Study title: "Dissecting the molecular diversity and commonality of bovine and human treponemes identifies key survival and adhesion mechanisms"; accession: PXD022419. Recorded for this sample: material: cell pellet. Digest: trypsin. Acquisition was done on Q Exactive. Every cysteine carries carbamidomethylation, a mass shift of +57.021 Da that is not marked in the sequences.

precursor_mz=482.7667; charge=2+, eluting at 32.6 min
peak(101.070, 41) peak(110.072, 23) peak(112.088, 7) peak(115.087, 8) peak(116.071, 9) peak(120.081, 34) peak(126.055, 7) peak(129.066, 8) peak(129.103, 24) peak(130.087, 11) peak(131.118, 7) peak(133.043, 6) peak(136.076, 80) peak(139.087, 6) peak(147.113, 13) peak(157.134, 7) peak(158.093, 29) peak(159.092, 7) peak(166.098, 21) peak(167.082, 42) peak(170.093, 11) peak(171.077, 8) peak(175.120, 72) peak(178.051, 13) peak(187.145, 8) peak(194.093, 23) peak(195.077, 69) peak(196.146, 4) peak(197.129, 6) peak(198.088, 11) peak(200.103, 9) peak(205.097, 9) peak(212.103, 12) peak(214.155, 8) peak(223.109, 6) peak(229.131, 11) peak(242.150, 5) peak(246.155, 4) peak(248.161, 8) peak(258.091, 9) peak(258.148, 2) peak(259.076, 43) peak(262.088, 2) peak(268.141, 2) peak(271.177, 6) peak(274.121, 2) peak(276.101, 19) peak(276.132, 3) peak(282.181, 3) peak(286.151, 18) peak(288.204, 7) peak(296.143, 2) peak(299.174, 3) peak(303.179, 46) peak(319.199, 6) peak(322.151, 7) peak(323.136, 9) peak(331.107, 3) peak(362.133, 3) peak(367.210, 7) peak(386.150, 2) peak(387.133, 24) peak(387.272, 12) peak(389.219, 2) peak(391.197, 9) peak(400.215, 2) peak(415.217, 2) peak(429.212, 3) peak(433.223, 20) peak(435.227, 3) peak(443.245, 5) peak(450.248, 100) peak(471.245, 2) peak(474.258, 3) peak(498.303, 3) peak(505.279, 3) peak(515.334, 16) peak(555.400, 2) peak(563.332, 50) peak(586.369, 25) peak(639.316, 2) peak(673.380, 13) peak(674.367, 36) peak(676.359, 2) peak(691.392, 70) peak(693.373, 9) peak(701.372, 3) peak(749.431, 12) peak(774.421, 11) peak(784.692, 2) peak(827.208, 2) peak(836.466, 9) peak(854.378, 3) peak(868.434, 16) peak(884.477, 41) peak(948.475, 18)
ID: QSYAQVLR (confident)
Mods: none
Theoretical neutral mass: 963.5138 Da
Share of listed intensity explained: 24%
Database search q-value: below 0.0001
Labelled peaks: y1 175.120, y2 288.204, y3 387.272, y4 515.334, y5 586.369, y6 749.431, y7 836.466, y1-NH3 158.093, y2-NH3 271.177, y4-NH3 498.303, b2-H2O 198.088, b3-NH3 362.133, a1 101.070, precursor-NH3^2+ 474.258, internal-AQV 299.174, immonium R-NH3 112.088, immonium Y 136.076
Likely also present: QM(+15.99)QLFGAR (2+), giving y2 246.155, b2 276.101, y3 303.179, y4 450.248, y5 563.332, y6 691.392